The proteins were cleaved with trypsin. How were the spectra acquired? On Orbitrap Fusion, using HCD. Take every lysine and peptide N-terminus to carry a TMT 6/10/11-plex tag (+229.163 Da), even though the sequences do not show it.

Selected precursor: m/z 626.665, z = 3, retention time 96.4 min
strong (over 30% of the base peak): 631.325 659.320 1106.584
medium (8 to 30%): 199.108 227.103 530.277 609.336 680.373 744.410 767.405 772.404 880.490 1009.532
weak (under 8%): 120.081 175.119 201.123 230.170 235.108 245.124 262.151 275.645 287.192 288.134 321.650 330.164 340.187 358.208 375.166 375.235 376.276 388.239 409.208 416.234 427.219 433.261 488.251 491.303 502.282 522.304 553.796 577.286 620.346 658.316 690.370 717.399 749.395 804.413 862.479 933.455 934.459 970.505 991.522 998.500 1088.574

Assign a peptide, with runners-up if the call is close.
{"GENEIPELSASFLSR": "99%"}

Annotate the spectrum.
mz,ion
659.320,b4
1106.584,y10
631.325,a4
767.405,y7
772.404,b5
880.490,y8
530.277,b3
227.103,internal PE
199.108,internal PE-CO
1009.532,y9
744.410,a5
609.336,y5
680.373,y6
416.234,b2
998.500,b7
340.187,internal EIP
175.119,y1
230.170,intact tag
522.304,y4
1088.574,y10-H2O
502.282,a3
991.522,y9-H2O
262.151,y2
287.192,b1
375.235,y3
553.796,y10^2
245.124,y2-NH3
749.395,y7-H2O
862.479,y8-H2O
358.208,y3-NH3
427.219,internal PELS
120.081,imm(F)
388.239,a2
235.108,internal SF
970.505,a7
330.164,internal ELS
201.123,internal LS

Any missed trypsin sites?
No, none.

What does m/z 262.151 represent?
Peak m/z 262.151 -> y2: the last 2 residues (SR), charge 1+.

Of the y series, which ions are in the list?
y1, y2, y3, y4, y5, y6, y7, y8, y9 and y10.

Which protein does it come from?
ABC-type glutathione-S-conjugate transporter (MRP, Q7KTC0), residues 220 to 234 (shared; other genes: 1).